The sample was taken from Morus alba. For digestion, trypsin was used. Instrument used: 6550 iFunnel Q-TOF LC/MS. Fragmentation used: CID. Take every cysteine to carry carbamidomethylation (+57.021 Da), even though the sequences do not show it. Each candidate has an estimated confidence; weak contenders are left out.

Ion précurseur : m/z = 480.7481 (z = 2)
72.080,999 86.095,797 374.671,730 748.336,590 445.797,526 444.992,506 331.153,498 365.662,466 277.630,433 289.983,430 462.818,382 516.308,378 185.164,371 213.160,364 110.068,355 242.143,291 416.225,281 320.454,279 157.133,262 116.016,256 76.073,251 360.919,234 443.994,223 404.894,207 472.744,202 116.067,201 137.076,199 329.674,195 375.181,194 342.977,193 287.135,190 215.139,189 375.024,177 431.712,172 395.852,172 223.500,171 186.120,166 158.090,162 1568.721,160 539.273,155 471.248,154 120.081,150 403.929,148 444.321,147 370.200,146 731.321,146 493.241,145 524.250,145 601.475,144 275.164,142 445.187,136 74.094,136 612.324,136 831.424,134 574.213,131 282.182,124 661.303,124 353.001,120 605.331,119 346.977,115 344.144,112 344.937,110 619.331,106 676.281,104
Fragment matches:
524.250	y4
661.303	y5 +H
331.153	y5++
748.336	y6 +S
374.671	y6++
213.160	b2 +VL
158.090	y1-NH3
282.182	b3-H2O
185.164	a2
72.080	imm V
86.095	imm L/I
120.081	imm F
Peptide call: VLSHSFDR
Confidence in the match: strong
Chemical formula: C42H65N13O13
Precursor mass error: -0.9 ppm
Matched intensity: 31%
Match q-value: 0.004
Precursor neutral mass: 959.482 Da
Residues whose order the peaks leave open: V1-L2, S5-R8